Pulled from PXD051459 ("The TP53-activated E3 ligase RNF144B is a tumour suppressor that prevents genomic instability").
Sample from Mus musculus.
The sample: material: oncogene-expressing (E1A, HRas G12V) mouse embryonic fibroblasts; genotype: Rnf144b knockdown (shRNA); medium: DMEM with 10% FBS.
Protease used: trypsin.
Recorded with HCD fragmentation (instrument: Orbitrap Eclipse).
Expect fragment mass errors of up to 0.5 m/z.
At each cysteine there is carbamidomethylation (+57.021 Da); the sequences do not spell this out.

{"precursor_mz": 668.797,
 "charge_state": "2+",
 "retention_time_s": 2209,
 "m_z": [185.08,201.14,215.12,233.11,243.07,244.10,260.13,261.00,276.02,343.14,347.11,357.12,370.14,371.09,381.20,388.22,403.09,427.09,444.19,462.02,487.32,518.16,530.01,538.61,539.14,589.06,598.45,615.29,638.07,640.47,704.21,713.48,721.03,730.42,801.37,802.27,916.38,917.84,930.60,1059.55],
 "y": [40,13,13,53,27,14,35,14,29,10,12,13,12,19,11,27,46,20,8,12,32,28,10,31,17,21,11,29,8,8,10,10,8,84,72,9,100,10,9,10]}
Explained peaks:
mz,ion
260.13,y2
388.22,y3
487.32,y4
615.29,y5
730.42,y6
801.37,y7
916.38,y8
538.61,y9++
261.00,b2
370.14,y3-H2O
371.09,y3-NH3
403.09,b3-H2O
518.16,b4-H2O
589.06,b5-H2O
704.21,b6-H2O
233.11,a2
243.07,b2-H2O or y2-NH3
802.27,y7 isotope
Best candidate: EMCDADQVQLK
Estimated probability: 0.99
Modifications: only the fixed ones
Source protein: Chromosome-associated kinesin KIF4 (Kif4, P33174)
Position in protein: 1169-1179
Taxon: Mus musculus
Precursor neutral mass: 1335.579 Da